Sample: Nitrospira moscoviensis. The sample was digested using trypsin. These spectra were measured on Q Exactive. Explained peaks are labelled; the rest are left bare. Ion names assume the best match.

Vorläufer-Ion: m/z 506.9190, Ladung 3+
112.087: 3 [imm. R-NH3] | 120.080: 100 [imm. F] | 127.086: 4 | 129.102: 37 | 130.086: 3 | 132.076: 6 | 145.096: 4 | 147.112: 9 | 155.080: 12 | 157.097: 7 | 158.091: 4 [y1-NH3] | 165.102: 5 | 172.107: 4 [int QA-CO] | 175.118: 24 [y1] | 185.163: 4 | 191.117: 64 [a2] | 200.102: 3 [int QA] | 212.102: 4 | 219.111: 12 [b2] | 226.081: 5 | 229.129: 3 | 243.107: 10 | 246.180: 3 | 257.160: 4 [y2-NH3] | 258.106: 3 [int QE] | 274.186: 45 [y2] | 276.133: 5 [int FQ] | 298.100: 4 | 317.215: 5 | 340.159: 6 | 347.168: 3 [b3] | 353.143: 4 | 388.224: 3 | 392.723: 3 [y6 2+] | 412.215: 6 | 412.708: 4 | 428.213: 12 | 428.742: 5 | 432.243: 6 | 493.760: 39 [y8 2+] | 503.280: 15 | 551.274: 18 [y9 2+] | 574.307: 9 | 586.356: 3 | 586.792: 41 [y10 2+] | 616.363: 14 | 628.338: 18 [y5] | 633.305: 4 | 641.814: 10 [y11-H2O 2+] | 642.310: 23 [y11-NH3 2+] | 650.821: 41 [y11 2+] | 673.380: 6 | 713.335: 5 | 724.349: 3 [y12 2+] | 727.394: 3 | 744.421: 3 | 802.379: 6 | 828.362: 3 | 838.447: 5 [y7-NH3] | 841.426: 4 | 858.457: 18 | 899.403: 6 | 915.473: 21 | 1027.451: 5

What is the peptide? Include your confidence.
AFQADMARPQEVR - almost certain, 99%
Likely also present: GVNQLADAVK [z=2] - y1 = 147.11, b2 = 157.10, y2 = 246.18, y3 = 317.22, y4 = 432.24, y5 = 503.28, y6 = 616.36, y7 = 744.42, y8 = 858.46